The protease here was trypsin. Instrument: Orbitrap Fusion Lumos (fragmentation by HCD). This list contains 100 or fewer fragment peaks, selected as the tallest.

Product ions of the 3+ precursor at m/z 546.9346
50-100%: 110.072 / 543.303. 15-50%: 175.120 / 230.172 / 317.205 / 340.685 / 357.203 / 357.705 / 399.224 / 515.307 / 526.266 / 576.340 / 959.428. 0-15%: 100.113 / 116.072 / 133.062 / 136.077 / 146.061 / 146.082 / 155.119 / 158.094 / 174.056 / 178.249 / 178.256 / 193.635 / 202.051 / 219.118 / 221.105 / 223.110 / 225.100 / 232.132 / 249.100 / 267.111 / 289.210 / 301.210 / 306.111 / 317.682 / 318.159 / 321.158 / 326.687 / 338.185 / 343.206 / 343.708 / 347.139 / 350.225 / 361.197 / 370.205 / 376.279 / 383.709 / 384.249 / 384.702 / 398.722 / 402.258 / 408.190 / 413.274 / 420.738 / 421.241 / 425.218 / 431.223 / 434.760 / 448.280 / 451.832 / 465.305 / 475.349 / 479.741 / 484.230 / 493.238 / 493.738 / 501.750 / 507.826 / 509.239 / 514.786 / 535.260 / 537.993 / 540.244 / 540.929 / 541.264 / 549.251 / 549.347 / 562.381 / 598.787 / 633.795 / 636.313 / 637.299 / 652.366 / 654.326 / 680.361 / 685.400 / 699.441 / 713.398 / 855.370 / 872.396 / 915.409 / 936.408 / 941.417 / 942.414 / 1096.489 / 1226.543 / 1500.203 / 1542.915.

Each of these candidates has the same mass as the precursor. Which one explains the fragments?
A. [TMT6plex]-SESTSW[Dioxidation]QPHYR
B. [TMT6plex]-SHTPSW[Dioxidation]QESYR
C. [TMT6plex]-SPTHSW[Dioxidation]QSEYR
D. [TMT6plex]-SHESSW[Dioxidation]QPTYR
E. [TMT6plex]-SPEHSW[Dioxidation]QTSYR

Result: E, [TMT6plex]-SPEHSW[Dioxidation]QTSYR. Looking at matched b and y ions, we get 3 for A, 7 for B, 7 for C, 3 for D and 13 for E.

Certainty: probable
Fragment assignments: 175.120 (y1+ +R) | 338.185 (y2+ +Y) | 425.218 (y3+ +S) | 526.266 (y4+ +T) | 654.326 (y5+ +Q) | 872.396 (y6+ +W[Dioxidation]) | 959.428 (y7+ +S) | 1096.489 (y8+ +H) | 317.205 (b1+ +[TMT6plex]-S) | 543.303 (b3+ +PE) | 680.361 (b4+ +H) | 340.685 (b4++) | 493.238 (b6++ +SW[Dioxidation]) | 158.094 (y1-NH3+) | 321.158 (y2-NH3+) | 408.190 (y3-NH3+) | 509.239 (y4-NH3+) | 636.313 (y5-H2O+) | 637.299 (y5-NH3+) | 855.370 (y6-NH3+) | 941.417 (y7-H2O+) | 484.230 (b6-H2O++) | 598.787 (b8-H2O++) | 289.210 (a1+) | 515.307 (a3+) | 652.366 (a4+) | 540.929 (prec-H2O+++) | 225.100 (int(HS)) | 249.100 (int(EH-H2O)) | 267.111 (int(EH)) | 306.111 (int(SW[Dioxidation])) | 347.139 (int(W[Dioxidation]Q)) | 110.072 (immonium H) | 136.077 (immonium Y) | 230.172 (intact tag) | 493.738 (b6++ isotope)